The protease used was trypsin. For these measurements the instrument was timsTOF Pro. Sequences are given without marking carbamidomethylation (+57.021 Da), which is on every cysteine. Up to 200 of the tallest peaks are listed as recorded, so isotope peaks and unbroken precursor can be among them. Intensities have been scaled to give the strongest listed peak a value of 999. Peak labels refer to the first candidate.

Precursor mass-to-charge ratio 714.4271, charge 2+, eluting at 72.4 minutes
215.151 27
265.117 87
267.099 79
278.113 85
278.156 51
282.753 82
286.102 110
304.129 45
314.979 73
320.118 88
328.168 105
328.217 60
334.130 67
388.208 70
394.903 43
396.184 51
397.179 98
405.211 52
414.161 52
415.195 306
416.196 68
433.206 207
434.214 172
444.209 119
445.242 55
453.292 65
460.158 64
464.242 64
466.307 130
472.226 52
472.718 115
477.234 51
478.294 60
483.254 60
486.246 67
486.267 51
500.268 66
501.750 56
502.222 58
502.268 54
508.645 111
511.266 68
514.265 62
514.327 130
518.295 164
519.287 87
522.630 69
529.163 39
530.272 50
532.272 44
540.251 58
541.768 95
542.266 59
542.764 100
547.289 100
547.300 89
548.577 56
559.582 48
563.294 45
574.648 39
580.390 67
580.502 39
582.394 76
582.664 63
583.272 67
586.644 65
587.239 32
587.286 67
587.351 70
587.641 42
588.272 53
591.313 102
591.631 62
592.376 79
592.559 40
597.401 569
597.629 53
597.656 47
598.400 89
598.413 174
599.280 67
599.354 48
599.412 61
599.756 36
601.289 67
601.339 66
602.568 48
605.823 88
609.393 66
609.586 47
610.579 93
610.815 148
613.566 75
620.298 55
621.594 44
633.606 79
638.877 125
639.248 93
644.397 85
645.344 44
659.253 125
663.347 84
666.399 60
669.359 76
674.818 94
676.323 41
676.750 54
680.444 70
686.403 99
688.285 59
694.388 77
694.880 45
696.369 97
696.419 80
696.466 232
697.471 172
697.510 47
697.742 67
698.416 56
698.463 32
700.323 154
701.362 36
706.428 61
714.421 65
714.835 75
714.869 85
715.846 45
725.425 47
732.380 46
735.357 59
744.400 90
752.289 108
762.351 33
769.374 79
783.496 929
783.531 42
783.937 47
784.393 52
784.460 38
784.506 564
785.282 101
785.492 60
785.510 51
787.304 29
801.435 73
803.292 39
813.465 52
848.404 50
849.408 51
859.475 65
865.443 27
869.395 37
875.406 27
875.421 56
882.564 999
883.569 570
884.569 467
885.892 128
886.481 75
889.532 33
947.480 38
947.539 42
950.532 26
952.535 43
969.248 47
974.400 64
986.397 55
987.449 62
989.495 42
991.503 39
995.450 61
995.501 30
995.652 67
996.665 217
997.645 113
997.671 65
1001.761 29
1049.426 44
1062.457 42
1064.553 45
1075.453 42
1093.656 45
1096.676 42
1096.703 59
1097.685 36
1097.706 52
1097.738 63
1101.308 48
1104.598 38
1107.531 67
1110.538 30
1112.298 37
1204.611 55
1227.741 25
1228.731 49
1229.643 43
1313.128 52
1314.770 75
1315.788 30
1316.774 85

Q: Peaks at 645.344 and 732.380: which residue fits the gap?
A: Observed difference: 87.036. Matching residue: serine (S). Residue mass: 87.032.

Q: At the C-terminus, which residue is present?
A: Arginine, R.

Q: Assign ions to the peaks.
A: 597.401 = y5 | 696.466 = y6 +V | 783.496 = y7 +S | 882.564 = y8 +V | 995.652 = y9 +L | 1096.703 = y10 +T | 1227.741 = y11 +M | 1314.770 = y12 +S | 433.206 = b4 | 645.344 = b6 +LV | 732.380 = b7 +S | 415.195 = b4-H2O | 405.211 = a4 | 445.242 = int MTLV | 416.196 = b4-H2O 13C | 598.400 = y5 13C | 697.471 = y6 13C | 883.569 = y8 13C | 884.569 = y8 13C2 | 1097.706 = y10 13C

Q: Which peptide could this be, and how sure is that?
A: ISMTLVSVPLIVR (firm)

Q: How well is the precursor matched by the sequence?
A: Calc. m/z 714.4364, error -13.0 ppm.

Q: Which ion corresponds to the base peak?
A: What appears at m/z 882.564 is y8, namely the last 8 residues (VSVPLIVR), charge 1+.